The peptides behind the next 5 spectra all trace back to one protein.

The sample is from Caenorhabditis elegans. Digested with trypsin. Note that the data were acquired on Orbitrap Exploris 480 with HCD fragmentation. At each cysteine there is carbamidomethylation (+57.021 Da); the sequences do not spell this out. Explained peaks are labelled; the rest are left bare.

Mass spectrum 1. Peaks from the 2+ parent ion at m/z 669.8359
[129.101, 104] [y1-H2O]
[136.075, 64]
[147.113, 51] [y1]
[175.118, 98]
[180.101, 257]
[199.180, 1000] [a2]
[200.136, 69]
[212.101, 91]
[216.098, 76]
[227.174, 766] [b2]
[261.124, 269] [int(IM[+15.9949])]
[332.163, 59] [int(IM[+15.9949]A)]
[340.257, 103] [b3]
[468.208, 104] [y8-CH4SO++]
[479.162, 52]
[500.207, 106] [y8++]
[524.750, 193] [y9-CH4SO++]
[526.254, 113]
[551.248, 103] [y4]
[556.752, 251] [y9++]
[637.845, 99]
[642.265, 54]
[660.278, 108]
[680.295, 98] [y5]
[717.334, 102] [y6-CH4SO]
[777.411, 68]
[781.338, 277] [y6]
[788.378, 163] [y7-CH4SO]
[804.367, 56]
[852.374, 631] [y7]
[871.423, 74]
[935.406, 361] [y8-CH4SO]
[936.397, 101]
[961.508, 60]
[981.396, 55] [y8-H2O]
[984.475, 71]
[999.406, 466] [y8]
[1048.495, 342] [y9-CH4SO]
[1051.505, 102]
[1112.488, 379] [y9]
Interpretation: IIIM[+15.9949]ATEM[+15.9949]QEK [0.99]

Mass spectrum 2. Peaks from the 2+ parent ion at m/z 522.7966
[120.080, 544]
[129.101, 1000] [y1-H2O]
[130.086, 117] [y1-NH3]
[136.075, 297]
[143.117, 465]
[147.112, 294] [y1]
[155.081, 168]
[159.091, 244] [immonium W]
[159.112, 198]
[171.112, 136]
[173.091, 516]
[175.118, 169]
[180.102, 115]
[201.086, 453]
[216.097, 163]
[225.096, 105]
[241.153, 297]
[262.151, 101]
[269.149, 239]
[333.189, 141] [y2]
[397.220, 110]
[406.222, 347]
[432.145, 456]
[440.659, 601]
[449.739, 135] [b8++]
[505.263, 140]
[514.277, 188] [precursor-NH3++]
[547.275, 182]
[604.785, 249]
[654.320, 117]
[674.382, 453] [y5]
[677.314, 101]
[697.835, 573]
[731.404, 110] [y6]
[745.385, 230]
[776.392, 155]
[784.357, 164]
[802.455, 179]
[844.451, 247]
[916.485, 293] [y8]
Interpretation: KNAGIDIWK [0.99]

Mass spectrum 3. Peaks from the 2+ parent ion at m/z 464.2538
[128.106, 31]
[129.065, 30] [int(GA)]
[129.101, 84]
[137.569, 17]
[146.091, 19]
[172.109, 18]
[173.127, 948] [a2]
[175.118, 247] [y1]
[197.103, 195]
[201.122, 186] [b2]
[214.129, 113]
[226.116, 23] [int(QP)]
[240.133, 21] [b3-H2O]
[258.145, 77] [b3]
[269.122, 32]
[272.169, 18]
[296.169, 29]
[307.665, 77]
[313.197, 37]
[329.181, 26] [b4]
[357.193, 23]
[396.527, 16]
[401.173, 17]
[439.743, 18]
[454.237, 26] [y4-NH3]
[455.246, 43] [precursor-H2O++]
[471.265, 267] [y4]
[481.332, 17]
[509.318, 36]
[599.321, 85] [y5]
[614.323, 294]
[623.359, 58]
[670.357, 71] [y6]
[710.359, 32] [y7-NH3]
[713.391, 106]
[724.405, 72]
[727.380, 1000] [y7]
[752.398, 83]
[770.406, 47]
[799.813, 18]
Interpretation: TVGAQPQAR [0.99]

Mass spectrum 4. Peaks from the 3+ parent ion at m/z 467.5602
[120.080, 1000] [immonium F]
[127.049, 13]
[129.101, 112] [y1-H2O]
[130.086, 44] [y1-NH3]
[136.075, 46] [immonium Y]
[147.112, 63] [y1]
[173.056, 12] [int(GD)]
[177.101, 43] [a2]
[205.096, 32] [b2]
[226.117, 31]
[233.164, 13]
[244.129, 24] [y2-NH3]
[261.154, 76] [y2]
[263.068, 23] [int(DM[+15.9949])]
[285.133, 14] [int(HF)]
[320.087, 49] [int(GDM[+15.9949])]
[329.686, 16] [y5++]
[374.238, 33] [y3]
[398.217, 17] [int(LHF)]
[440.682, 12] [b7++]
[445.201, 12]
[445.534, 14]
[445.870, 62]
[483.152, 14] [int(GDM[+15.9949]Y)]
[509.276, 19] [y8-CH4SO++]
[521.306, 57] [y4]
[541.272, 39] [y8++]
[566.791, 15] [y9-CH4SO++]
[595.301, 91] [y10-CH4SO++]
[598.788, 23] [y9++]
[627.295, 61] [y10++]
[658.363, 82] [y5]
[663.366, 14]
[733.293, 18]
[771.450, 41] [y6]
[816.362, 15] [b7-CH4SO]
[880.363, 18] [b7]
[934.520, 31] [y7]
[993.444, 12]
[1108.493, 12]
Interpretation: FGDM[+15.9949]YLHFLNK [0.99]

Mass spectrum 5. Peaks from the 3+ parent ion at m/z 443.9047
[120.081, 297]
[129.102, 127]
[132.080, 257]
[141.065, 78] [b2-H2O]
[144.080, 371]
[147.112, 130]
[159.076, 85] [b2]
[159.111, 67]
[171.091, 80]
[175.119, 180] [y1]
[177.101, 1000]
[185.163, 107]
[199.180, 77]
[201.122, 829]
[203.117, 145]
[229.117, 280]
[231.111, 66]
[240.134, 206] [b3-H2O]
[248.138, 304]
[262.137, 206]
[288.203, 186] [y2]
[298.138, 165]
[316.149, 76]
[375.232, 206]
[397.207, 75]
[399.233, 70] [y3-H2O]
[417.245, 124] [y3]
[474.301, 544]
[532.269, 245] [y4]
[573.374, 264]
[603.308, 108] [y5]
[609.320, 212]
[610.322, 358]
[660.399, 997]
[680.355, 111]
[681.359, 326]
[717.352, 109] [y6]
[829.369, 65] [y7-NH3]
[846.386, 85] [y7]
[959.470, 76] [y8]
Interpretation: GTVLIENADELR [0.99]

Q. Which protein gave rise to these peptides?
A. T-complex protein 1 subunit theta (cct-8, Q9N358).

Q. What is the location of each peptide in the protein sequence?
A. IIIMATEMQEK (84-94), GTVLIENADELR (255-266), FGDMYLHFLNK (297-307), TVGAQPQAR (327-335), KNAGIDIWK (476-484).

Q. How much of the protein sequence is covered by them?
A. Out of 548 residues, 52; that is 9%.